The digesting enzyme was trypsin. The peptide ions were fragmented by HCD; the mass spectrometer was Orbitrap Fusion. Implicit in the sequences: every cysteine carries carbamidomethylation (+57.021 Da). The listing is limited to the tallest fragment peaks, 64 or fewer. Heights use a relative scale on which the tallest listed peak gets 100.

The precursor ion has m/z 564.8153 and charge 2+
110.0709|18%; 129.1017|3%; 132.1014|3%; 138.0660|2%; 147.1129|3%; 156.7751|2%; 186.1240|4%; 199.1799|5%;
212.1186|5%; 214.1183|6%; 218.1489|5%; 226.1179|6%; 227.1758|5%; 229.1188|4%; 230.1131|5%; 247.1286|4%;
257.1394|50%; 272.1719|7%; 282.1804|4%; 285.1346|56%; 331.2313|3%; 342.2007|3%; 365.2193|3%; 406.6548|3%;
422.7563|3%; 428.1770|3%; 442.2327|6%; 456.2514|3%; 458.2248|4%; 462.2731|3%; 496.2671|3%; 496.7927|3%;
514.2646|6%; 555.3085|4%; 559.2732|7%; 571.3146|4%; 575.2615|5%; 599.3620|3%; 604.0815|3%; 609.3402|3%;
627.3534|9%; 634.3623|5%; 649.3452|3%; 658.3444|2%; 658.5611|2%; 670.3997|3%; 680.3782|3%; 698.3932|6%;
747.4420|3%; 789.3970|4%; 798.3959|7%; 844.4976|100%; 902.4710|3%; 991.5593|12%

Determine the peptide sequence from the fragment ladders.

The neutral mass is 1127.616 Da for the 2+ precursor at m/z 564.8153.

We read the y series from the C-terminus, starting from water plus a proton (19.018):
y1 147.1129: +128.0951 = K
y2 218.1489: +71.0360 = A
y3 331.2313: +113.0824 = L/I
y4 462.2731: +131.0418 = M
y6 634.3623: +172.0892 = a gap consistent with A + T
y7 747.4420: +113.0797 = L/I
y8 844.4976: +97.0556 = P
y9 991.5593: +147.0617 = F
Whole peptide (MH+) minus the last y ion: 137.06 = H

b series (read from the N-terminus; start 1.007, a proton):
b2 285.1346: +284.1273 = a gap consistent with F + H
b 798.3959: +513.2613 = a gap, left open
What is left from the last b ion to MH+ less water: 312.22 = tentatively R + R

The steps fix HFPL(172.0892 Da)MLAK, where a mass stands for residues that they leave open. L is written for L/I.

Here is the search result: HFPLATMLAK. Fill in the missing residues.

The gap of 172.0892 is AT, calculated 172.085.
Whole peptide: calculated 1127.616 Da, measured 1127.616.

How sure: 99%
Fragment assignments:
147.1129 y1
218.1489 y2
331.2313 y3
462.2731 y4
634.3623 y6
747.4420 y7
844.4976 y8
422.7563 y8^2
991.5593 y9
285.1346 b2
798.3959 b7
456.2514 b8^2
129.1017 y1-H2O
365.2193 y7-H2O^2
649.3452 b6-H2O
257.1394 a2
282.1804 internal-PLA
627.3534 internal-PLATML
110.0709 imm H